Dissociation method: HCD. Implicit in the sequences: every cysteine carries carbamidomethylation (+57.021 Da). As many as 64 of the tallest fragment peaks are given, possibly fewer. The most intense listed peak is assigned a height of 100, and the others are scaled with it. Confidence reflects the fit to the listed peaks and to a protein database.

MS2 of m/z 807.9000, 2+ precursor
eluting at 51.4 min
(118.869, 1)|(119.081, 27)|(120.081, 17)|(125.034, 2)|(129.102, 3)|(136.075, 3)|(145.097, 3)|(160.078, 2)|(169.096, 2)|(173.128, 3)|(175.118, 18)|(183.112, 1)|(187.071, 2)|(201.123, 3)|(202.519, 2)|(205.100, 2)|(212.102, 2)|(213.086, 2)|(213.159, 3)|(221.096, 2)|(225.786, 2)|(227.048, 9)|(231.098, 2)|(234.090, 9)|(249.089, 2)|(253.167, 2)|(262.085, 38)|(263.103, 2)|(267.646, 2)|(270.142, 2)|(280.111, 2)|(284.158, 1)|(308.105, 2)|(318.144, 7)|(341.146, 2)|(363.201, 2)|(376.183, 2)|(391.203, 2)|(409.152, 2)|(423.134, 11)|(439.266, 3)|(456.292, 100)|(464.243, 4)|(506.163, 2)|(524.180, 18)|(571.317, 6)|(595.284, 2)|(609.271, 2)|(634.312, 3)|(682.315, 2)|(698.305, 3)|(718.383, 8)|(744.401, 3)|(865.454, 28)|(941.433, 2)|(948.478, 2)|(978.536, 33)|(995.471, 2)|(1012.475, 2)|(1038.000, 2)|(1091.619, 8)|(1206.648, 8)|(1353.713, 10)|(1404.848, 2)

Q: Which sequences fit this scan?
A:
- TCFDILFFDPAIR (prob. 0.99)

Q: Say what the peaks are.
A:
456.292: y4
262.085: b2
978.536: y8
865.454: y7
524.180: b4
175.118: y1
120.081: immonium F
423.134: int CFD
1353.713: y11
234.090: a2
1091.619: y9
718.383: y6
1206.648: y10
571.317: y5
439.266: y4-17
213.086: int DP
376.183: int FDI
409.152: b3
280.111: int CF-28
263.103: int FD
169.096: int PA
308.105: int CF

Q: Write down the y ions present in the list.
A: y1, y4, y5, y6, y7, y8, y9, y10 and y11.

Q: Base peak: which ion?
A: The peak at m/z 456.292 belongs to y4, i.e. the last 4 residues (PAIR), charge 1+.